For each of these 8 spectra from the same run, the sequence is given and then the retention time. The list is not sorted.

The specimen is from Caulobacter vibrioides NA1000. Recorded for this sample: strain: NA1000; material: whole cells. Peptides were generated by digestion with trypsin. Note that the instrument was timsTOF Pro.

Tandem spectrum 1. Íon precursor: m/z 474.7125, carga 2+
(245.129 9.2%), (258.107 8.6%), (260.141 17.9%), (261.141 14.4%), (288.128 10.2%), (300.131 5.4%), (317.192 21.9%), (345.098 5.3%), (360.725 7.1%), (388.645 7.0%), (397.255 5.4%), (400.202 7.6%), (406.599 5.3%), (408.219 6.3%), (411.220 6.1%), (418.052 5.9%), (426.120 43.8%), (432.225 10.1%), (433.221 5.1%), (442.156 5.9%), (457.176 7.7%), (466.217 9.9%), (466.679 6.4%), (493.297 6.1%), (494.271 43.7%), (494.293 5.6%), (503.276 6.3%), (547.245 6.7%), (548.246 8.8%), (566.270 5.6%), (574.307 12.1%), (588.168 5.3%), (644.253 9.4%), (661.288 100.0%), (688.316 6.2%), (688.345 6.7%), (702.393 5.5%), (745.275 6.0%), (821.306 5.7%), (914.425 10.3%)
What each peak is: 317.192: y_3 +AAR, 432.225: y_4 +D, 547.245: y_5 +D, 661.288: y_6 +N, 644.253: y_6-NH3, 260.141: a_2, 258.107: int(DAA)
Peptide call: TWNDDAAR [very high, 99%]
RT (min): 16.4

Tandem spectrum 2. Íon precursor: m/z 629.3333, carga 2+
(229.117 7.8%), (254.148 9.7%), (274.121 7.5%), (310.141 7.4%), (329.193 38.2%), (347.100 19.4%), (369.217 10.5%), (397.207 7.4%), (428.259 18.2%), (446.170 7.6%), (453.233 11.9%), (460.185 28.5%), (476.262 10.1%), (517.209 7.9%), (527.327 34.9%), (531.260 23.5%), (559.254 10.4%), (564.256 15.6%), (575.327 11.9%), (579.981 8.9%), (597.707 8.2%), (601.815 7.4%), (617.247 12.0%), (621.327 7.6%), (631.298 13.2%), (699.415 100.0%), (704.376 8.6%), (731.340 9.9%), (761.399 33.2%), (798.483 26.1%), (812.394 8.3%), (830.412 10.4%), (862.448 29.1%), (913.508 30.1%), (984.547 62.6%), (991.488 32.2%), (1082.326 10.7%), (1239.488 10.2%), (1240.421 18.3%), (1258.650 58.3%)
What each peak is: 329.193: y_3 +PGR, 428.259: y_4 +V, 527.327: y_5 +V, 699.415: y_7 +AT, 798.483: y_8 +V, 913.508: y_9 +D, 984.547: y_10 +A, 274.121: b_2 +LC(+57.02), 460.185: b_4 +AD, 559.254: b_5 +V, 731.340: b_7 +AT, 830.412: b_8 +V, 812.394: b_8-H2O, 531.260: a_5, 254.148: int(VPG), 347.100: int(C(+57.02)AD), 446.170: int(C(+57.02)ADV)
Peptide call: LC(+57.02)ADVATVVPGR [very high, 99%]
Looks chimeric with: GPLETGEVMVAR [z=2] - 397.207: b_4, 476.262: y_4, 704.376: y_6, 761.399: y_7, 862.448: y_8, 991.488: y_9
RT (min): 31.9

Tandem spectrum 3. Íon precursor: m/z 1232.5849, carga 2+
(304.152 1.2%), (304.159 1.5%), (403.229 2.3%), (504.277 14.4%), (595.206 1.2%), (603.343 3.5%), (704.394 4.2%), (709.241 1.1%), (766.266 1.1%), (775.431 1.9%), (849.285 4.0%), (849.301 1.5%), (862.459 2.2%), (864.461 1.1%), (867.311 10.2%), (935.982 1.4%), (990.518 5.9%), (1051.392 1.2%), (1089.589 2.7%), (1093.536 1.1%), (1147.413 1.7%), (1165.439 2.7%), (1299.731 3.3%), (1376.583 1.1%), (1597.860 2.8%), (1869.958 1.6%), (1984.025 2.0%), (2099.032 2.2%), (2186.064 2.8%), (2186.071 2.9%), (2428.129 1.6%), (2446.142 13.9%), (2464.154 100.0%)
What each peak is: 304.159: y_2 +ER, 403.229: y_3 +V, 504.277: y_4 +T, 603.343: y_5 +V, 704.394: y_6 +T, 775.431: y_7 +A, 862.459: y_8 +S, 990.518: y_9 +Q, 1089.589: y_10 +V, 1299.731: y_12 +PI, 1597.860: y_15 +PSN, 1869.958: y_19, 2099.032: y_21 +ND, 2186.071: y_22 +S, 1093.536: y_22++, 595.206: b_5, 709.241: b_7 +GG, 766.266: b_8 +G, 867.311: b_9 +T, 1051.392: b_11 +PS, 1165.439: b_12 +N, 849.301: b_9-H2O, 1147.413: b_12-H2O, 2464.154: prec
Peptide call: DYSNDGGGTPSNPIVQSATVTVER [very high, 99%]
RT (min): 36.1

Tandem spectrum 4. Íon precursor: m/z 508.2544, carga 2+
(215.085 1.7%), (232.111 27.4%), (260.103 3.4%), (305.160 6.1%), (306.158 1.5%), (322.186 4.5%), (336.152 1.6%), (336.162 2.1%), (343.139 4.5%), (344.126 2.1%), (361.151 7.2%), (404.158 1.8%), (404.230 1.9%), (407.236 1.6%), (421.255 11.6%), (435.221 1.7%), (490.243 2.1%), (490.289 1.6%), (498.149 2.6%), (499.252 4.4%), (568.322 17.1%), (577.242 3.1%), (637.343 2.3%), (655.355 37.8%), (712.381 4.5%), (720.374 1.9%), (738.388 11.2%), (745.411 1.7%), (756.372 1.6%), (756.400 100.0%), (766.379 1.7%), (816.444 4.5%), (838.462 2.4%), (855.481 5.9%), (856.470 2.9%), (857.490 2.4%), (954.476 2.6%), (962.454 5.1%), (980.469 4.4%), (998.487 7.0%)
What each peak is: 322.186: y_2 +FR, 421.255: y_3 +V, 568.322: y_4 +F, 655.355: y_5 +S, 756.400: y_6 +T, 855.481: y_7 +V, 260.103: b_2 +C(+57.02)V, 361.151: b_3 +T, 305.160: y_2-NH3, 404.230: y_3-NH3, 637.343: y_5-H2O, 738.388: y_6-H2O, 343.139: b_3-H2O, 577.242: b_5-H2O, 232.111: a_2, 499.252: prec-H2O++, 336.152: int(TSF), 435.221: int(VTSF)
Peptide call: C(+57.02)VTSFVFR [very high, 99%]
RT (min): 35.8

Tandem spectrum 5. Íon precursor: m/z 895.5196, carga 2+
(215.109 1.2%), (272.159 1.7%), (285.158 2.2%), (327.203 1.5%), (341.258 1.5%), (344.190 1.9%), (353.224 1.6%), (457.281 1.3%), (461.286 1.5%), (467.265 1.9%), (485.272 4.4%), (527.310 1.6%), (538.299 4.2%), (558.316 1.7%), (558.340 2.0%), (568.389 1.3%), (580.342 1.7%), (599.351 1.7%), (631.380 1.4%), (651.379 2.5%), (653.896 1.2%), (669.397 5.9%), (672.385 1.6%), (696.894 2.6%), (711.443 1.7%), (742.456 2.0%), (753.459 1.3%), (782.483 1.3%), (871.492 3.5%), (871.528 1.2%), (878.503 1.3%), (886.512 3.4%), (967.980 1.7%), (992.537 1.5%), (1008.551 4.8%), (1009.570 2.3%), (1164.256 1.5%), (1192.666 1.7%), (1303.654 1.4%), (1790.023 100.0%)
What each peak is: 558.340: y_5, 742.456: y_7 +LA, 871.492: y_8 +E, 1008.551: y_9 +H, 1192.666: y_11 +AL, 696.894: y_13++ +SL, 285.158: b_4, 485.272: b_6 +LS, 669.397: b_8 +LA, 782.483: b_9 +L, 467.265: b_6-H2O, 580.342: b_7-H2O, 651.379: b_8-H2O, 886.512: prec-H2O++, 1790.023: prec, 272.159: int(ALS), 327.203: int(AAAL)
Peptide call: AAAALSLALHELAVNAVR [very high, 99%]
RT (min): 44.5

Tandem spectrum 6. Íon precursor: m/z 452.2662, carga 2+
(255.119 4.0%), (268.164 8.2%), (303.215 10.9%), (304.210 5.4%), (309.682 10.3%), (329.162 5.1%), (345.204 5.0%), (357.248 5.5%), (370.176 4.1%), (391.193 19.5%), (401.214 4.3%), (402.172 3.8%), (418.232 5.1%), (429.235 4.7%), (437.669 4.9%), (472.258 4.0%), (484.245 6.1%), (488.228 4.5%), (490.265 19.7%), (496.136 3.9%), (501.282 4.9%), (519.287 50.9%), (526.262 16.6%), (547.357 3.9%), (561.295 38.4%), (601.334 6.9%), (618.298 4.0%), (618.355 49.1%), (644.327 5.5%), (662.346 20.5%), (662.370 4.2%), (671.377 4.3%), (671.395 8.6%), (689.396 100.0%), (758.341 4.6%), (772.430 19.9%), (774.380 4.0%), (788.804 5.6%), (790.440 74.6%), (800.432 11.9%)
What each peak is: 303.215: y_2 +RK, 519.287: y_4 +TD, 618.355: y_5 +V, 309.682: y_5++, 689.396: y_6 +A, 345.204: y_6++, 790.440: y_7 +T, 401.214: y_3-NH3, 501.282: y_4-H2O, 601.334: y_5-NH3, 671.377: y_6-H2O, 772.430: y_7-H2O, 268.164: b_3-H2O
Peptide call: ITAVTDRK [very high, 99%]
RT (min): 12.8

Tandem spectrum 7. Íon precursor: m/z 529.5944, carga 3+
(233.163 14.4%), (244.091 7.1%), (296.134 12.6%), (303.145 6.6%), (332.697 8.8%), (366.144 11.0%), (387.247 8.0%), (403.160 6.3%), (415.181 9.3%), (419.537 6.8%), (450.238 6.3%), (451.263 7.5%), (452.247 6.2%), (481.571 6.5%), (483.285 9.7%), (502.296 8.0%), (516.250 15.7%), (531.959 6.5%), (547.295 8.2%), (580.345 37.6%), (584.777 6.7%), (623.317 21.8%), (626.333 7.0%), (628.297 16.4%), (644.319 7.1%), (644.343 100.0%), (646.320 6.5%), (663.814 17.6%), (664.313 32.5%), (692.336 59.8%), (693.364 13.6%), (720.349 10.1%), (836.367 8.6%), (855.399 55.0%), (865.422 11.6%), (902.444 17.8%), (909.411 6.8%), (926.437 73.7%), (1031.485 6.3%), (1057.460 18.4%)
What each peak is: 451.263: y_3 +LYR, 623.317: y_5 +GD, 902.444: y_8 +AHA, 1031.485: y_9 +E, 516.250: y_9++, 584.777: y_10++ +H, 628.297: y_11++ +S, 663.814: y_12++ +A, 720.349: y_13++ +I, 233.163: a_2
Peptide call: FIASHEAHAGDLYR [very high, 99%]
Looks chimeric with: MAYYEAGPR [z=2] - 366.144: b_3, 692.336: y_6, 855.399: y_7, 926.437: y_8
RT (min): 22.6

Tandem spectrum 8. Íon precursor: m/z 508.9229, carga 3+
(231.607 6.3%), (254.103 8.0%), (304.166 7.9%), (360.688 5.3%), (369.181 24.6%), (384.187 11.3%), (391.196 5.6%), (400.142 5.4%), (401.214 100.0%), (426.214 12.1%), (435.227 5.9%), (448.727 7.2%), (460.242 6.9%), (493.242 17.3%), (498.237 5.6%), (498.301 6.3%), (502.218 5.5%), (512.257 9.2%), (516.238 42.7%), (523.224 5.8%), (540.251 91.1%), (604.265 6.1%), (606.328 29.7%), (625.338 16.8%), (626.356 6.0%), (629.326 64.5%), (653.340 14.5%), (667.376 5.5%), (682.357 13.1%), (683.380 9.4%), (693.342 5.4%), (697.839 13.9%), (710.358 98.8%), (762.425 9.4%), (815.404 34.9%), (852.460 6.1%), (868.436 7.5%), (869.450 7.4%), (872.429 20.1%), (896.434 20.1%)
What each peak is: 304.166: y_2 +ER, 401.214: y_3 +P, 516.238: y_4 +D, 629.326: y_5 +I, 815.404: y_6 +W, 872.429: y_7 +G, 369.181: b_3 +RPD, 426.214: b_4 +G, 540.251: b_5 +N, 653.340: b_6 +I, 710.358: b_7 +G, 896.434: b_8 +W, 448.727: b_8++, 384.187: y_3-NH3, 498.237: y_4-H2O, 523.224: b_5-NH3, 693.342: b_7-NH3, 512.257: a_5, 625.338: a_6
Peptide call: RPDGNIGWIDPER [very high, 99%]
RT (min): 32.0